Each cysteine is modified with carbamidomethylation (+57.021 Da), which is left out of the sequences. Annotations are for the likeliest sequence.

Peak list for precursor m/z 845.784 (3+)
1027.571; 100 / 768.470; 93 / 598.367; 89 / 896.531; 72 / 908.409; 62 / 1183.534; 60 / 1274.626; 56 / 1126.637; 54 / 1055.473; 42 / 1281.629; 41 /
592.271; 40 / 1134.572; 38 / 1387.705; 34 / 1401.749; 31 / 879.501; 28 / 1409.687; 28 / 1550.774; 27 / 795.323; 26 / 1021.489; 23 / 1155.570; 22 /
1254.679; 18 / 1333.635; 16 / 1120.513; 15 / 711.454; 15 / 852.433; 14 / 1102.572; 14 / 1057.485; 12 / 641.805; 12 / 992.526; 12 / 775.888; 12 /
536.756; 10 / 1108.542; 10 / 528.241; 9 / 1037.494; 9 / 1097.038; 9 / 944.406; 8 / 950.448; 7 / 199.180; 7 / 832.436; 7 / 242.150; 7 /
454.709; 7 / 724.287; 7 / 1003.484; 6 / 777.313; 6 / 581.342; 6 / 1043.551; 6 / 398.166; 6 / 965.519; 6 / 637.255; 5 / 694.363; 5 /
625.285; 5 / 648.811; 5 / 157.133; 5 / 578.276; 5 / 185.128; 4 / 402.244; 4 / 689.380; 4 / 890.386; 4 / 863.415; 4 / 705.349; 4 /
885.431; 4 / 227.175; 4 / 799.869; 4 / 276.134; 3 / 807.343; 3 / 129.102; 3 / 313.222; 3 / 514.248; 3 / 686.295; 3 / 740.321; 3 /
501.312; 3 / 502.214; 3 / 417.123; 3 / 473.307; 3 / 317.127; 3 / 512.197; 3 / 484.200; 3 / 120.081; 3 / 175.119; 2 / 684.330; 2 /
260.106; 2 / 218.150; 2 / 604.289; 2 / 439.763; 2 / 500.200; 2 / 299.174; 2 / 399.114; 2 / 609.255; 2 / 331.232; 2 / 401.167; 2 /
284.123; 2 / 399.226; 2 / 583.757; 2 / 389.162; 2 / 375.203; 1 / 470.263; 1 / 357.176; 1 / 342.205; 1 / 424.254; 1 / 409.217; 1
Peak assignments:
  175.119 y1 +R
  402.244 y4 +GGL
  501.312 y5 +V
  598.367 y6 +P
  711.454 y7 +L
  768.470 y8 +G
  896.531 y9 +Q
  1027.571 y10 +M
  1126.637 y11 +V
  1254.679 y12 +Q
  1401.749 y13 +F
  227.175 b2 +IL
  863.415 b8
  950.448 b9 +S
  1021.489 b10 +A
  1134.572 b11 +I
  1281.629 b12 +F
  1409.687 b13 +Q
  705.349 b13^2
  581.342 y6-NH3
  879.501 y9-NH3
  1003.484 b10-H2O
  199.180 a2
  157.133 int AI-CO
  185.128 int AI
  260.106 int MQ
  276.134 int FQ
  284.123 int PAD
  317.127 int MQG
  375.203 int FQV
  409.217 int HSAI
  424.254 int PVGGL
  500.200 int PADSE
  637.255 int PADSEH
  120.081 immonium F
Peptide candidates: {"ILPADSEHSAIFQVMQGLPVGGLR": "99%"}
Modified residues: none
Molecular formula: C113H183N31O33S
Theoretical neutral mass: 2534.3315 Da
Cleavages seen: 15 of 23
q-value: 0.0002
From protein: 1-deoxy-D-xylulose-5-phosphate reductoisomerase (PPAR00522_LOCUS13279, A0A7S0YID7)
Neutral mass: 2534.330 Da

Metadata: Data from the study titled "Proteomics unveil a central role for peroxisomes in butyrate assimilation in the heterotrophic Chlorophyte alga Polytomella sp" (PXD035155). Species sampled: Polytomella sp. SAG 198.80. Conditions of this sample: strain: SAG 198.80; material: cells; medium: HBP medium with butyrate (1 gC/L); time: exponential growth phase. Proteolytic enzyme: trypsin. What were the spectra measured on? Q Exactive HF.